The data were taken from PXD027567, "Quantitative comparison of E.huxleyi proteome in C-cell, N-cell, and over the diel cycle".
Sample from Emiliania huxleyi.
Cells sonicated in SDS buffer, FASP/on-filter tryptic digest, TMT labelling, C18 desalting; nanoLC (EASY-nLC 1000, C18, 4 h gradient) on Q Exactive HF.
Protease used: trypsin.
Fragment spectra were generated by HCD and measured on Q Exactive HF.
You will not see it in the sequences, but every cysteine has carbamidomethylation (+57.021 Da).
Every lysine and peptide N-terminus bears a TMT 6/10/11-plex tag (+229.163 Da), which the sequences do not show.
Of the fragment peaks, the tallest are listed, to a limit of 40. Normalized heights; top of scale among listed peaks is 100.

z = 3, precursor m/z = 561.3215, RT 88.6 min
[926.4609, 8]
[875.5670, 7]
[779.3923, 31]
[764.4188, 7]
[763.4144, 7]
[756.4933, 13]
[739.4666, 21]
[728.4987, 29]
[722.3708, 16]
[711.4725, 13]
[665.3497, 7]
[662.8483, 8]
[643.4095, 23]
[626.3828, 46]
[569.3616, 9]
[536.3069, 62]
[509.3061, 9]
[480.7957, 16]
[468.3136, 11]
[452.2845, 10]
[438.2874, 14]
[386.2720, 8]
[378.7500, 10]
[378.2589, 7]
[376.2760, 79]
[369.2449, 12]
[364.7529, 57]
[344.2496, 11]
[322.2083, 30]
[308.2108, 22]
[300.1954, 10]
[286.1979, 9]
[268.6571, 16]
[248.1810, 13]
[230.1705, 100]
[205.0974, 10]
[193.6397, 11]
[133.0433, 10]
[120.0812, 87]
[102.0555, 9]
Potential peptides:
1) RVTGIFGGECK | very high, 99%
Monoisotopic mass: 1680.9387 Da
Error: +2.4 ppm
Bond coverage: 8 of 10
Precursor neutral mass: 1680.943 Da
Annotation: 230.17 -> cleaved tag | 120.08 -> Imm-F | 376.28 -> y1 | 536.31 -> y2 | 626.38 -> b4-NH3 | 779.39 -> y5 | 322.21 -> b4(2+) | 728.50 -> a5 | 643.41 -> b4 | 739.47 -> b5-NH3 | 268.66 -> y2(2+) | 480.80 -> b7(2+) | 722.37 -> y4 | 756.49 -> b5 | 468.31 -> b2-NH3 | 193.64 -> b1(2+) | 378.75 -> b5(2+) | 205.10 -> int. FG | 452.28 -> b6(2+) | 133.04 -> Imm-C(cam) | 569.36 -> b3-NH3 | 102.06 -> Imm-E | 509.31 -> b8(2+) | 926.46 -> y6 | 386.27 -> b1 | 665.35 -> y3